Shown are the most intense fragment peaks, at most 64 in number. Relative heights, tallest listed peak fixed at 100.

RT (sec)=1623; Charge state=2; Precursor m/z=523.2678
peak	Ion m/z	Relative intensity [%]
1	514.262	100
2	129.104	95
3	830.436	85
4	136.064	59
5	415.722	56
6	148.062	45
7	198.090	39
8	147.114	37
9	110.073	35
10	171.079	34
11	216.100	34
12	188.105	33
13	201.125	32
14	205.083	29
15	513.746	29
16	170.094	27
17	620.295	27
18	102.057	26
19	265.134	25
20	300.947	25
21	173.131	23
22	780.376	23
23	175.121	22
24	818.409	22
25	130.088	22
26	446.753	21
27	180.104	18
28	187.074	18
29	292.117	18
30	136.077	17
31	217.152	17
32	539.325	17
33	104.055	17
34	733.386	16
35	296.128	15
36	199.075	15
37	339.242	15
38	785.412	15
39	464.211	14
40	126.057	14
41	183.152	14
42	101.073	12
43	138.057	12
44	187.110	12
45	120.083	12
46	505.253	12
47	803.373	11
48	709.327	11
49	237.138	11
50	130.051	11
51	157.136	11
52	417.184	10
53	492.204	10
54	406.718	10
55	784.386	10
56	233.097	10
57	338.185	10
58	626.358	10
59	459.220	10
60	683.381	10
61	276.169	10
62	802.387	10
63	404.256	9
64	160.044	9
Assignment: QSPLKAESGE
Posterior probability: 99%
Calculated monoisotopic mass: 1044.5088 Da
Matched intensity: 43%
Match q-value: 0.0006
Observed mass: 1044.521 Da
Ions assigned:
ion	m/z
a1	101.073
Imm-E	102.057
y1-H2O	130.051
y1	148.062
y2-H2O	187.074
a2	188.105
b2-H2O	198.090
b2-NH3	199.075
y2	205.083
b2	216.100
y3	292.117
b3-NH3	296.128
int PLK	339.242
y8-H2O²⁺	406.718
y8²⁺	415.722
y5	492.204
prec-H2O²⁺	514.262
int PLKAE	539.325
y6	620.295
int PLKAES	626.358
y7	733.386
y8	830.436

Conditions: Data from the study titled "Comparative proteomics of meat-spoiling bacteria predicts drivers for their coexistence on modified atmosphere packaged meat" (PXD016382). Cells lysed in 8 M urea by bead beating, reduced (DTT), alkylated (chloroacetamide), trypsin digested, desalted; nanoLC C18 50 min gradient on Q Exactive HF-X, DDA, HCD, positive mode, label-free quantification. Protease for the digest: trypsin. The measurements used Q Exactive HF-X as the mass spectrometer and HCD for fragmentation.